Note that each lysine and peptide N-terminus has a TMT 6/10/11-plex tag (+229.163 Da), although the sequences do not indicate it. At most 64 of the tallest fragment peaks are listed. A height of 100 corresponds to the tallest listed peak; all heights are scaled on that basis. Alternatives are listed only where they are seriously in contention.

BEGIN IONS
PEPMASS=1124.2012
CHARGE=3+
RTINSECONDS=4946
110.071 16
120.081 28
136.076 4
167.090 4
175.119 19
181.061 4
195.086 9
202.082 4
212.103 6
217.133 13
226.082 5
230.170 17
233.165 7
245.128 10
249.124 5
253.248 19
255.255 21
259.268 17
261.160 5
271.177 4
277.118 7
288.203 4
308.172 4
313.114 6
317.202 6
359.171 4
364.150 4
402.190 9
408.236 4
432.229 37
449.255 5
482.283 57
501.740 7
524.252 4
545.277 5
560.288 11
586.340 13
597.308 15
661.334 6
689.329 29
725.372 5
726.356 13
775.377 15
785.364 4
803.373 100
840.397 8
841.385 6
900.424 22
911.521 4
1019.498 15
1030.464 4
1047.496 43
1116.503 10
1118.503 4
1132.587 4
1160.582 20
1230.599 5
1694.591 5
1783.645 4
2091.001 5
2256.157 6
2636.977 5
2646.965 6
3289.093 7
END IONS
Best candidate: SDQENPFIFESNQFQTLFENEN(deam)GHIR
Estimated probability: 99%
Elemental formula: C146[13C]4H217N38[15N]O50 | Explained intensity: 77% | Bond coverage: 15 of 25 | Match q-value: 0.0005 | Source protein: Cupin type-1 domain-containing protein (KIW84_056028, A0A9D4X1R0) | Location: 30-55 | Residues whose order the peaks leave open: F9-L17, F18-E19, G23-H24
Identified fragments: 110.071 (imm. H), 120.081 (imm. F), 175.119 (y1), 195.086 (int. GH), 202.082 (int. SN), 212.103 (int. NP), 217.133 (int. PF-CO), 230.170 (cleaved tag), 233.165 (int. FI-CO), 245.128 (int. PF), 249.124 (int. FE-CO), 261.160 (int. FI), 271.177 (y2-NH3), 277.118 (int. FE), 288.203 (y2), 308.172 (int. GHI), 317.202 (b1), 359.171 (int. NPF), 364.150 (int. FES), 408.236 (y3-NH3), 432.229 (b2), 482.283 (y4), 560.288 (b3), 597.308 (y5), 661.334 (a4), 689.329 (b4), 726.356 (y6), 775.377 (a5), 785.364 (b5-H2O), 803.373 (b5), 840.397 (y7), 900.424 (b6), 1019.498 (a7), 1030.464 (b7-NH3), 1047.496 (b7), 1116.503 (y9), 1132.587 (a8), 1160.582 (b8)

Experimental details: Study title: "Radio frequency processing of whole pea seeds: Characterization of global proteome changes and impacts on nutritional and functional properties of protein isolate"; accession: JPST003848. Organism(s): Lathyrus oleraceus subsp. oleraceus. Conditions of this sample: material: seed protein isolate. The digest was prepared with trypsin. Instrument = Q Exactive.